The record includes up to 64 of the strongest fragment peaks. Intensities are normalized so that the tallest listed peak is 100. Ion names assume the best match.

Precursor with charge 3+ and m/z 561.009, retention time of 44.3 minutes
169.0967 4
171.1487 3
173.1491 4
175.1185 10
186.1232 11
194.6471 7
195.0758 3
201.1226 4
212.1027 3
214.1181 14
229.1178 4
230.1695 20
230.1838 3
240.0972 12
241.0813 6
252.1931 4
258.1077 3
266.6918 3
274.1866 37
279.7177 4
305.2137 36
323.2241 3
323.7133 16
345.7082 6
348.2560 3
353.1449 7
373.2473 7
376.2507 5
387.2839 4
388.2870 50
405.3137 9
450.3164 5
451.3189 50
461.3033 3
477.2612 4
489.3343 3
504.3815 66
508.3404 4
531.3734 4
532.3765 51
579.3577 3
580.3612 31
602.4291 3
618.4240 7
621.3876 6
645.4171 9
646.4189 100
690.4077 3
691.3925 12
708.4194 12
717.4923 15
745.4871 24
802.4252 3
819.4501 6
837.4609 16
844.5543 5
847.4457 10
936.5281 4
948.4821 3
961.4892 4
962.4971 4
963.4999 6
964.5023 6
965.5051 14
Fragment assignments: 186.1232 = VN-CO internal | 201.1226 = VE-CO internal | 214.1181 = VN internal | 229.1178 = VE internal | 240.0972 = EQ-H2O internal | 258.1077 = EQ internal | 266.6918 = b2^2+ | 305.2137 = tag ion | 323.7133 = b3^2+ | 345.7082 = y3-H2O^2+ | 373.2473 = b4^2+ | 405.3137 = a1 | 451.3189 = y1 | 504.3815 = a2 | 532.3765 = b2 | 580.3612 = y2 | 618.4240 = a3 | 646.4189 = b3 | 690.4077 = y3-H2O | 691.3925 = y3-NH3 | 708.4194 = y3 | 717.4923 = a4 | 745.4871 = b4 | 819.4501 = y4-H2O | 837.4609 = y4 | 844.5543 = b5 | 936.5281 = y5
Sequence: K[TMTpro]VNVVEQEK[TMTpro]
ID confidence: 95%
Calculated monoisotopic mass: 1680.0067 Da
Cleavages seen: 7 of 8
Measured neutral mass: 1680.005 Da
Residues the ladder does not order: K1-V2

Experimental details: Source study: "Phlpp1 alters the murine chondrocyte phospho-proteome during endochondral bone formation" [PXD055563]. Sample from Mus musculus. Sample details: material: chondrocytes; extract: total protein (unenriched); fraction: 12. The peptides come from proteins digested with trypsin. MS used: Orbitrap Fusion Lumos.